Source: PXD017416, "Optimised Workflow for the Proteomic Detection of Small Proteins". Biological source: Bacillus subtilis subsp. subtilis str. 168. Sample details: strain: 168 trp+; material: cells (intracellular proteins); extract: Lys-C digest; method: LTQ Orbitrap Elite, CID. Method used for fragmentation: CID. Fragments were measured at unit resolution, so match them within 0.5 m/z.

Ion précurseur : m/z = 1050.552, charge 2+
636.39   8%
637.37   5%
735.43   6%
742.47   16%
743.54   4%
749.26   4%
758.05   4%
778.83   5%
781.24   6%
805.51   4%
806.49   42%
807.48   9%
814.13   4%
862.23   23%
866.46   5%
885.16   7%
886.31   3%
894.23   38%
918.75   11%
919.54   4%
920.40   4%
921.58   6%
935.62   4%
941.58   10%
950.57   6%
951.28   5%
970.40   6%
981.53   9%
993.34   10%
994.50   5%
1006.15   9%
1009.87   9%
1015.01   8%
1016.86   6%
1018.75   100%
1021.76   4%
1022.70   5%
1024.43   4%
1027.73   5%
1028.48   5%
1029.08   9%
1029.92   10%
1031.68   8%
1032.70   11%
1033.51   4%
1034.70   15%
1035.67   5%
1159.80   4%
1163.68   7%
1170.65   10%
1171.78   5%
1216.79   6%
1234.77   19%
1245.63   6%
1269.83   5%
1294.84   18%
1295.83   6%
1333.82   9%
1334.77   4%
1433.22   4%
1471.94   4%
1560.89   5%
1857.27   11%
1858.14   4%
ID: ISLPENLVAELDGVAM(ox)REK, 99%
Calculated mass: 2099.0933 Da
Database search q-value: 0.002
Taxon: Bacillus subtilis
Order taken from the database: I1-S2, P4-E5, N6-L7, G13-K19
Peak assignments:
* 806.49 = y7
* 921.58 = y8
* 1034.70 = y9
* 1163.68 = y10
* 1234.77 = y11
* 1333.82 = y12
* 1560.89 = y14
* 781.24 = y14(2+)
* 894.23 = y16(2+)
* 950.57 = y17(2+)
* 1294.84 = b12
* 1216.79 = y11-H2O
* 941.58 = y17-H2O(2+)
* 636.39 = b6-H2O
* 807.48 = y7 isotope
* 1035.67 = y9 isotope
* 1295.83 = b12 isotope